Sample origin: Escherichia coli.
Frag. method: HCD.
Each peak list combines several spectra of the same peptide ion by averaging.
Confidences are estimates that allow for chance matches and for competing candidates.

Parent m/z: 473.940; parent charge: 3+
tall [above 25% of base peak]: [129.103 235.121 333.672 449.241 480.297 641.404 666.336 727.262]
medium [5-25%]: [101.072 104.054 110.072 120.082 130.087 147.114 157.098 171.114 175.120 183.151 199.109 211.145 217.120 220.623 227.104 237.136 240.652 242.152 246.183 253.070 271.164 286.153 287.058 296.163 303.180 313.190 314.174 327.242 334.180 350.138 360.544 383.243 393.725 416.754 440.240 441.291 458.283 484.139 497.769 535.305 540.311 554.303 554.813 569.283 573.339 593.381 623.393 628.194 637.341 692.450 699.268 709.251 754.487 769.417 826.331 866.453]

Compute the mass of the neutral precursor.
The calculation (m/z − 1.00728) × 3 returns 1418.798 Da.

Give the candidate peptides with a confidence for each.
#1 KGLAALSLPEHQR (prob. 0.99)

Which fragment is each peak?
immonium Q = 101.072, immonium H = 110.072, y1 = 175.120, y3++ = 220.623, internal GLA = 242.152, y2-NH3 = 286.153, y2 = 303.180, internal GLAA = 313.190, y5++ = 333.672, y5++ isotope = 334.180, y3 = 440.240, y4 = 569.283, b7-H2O = 623.393, b7 = 641.404, y5 = 666.336, b8 = 754.487, y7 = 866.453

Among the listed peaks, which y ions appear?
y1, y2, y3, y4, y5 and y7.

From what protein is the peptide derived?
Zinc chaperone YeiR (yeiR, P33030), residues 215 to 227.

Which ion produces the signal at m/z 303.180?
Peak m/z 303.180 -> y2: the last 2 residues (QR), charge 1+.

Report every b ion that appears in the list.
b7 and b8.